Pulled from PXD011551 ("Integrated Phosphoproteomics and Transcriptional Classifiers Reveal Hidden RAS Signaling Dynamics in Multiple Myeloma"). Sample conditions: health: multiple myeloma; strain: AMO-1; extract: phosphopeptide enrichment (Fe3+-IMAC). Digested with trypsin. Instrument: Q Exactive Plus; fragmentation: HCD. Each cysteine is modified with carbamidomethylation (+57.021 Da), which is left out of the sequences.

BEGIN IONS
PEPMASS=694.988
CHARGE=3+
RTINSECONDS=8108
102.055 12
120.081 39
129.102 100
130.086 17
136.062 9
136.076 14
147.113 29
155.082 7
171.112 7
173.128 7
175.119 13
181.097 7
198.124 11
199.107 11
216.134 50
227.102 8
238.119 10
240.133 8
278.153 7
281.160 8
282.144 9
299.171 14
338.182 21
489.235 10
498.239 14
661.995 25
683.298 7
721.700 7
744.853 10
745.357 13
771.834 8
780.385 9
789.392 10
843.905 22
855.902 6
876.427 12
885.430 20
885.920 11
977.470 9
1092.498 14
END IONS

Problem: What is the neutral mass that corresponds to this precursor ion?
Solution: 2081.942 Da, where the mass equals 3 times (m/z − 1.00728).

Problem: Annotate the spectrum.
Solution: 147.113: y1 +K, 278.153: y2 +M, 498.239: y4 +GY, 789.392: y6 +YK, 876.427: y7 +S, 977.470: y8 +T, 489.235: y8^2, 1092.498: y9 +D, 744.853: y13^2, 843.905: y15^2 +PT, 216.134: b2 +SK, 129.102: y1-H2O, 130.086: y1-NH3, 885.430: y16-H3PO4^2, 198.124: b2-H2O, 199.107: b2-NH3, 299.171: b3-H3PO4, 780.385: b8-H3PO4, 155.082: int. GP, 227.102: int. PE, 102.055: E immonium, 136.076: Y immonium, 745.357: y13^2 isotope

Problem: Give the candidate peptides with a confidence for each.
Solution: SKT[+79.9663]PTGPELDTSYKGYMK
Confidence in the match: 0.98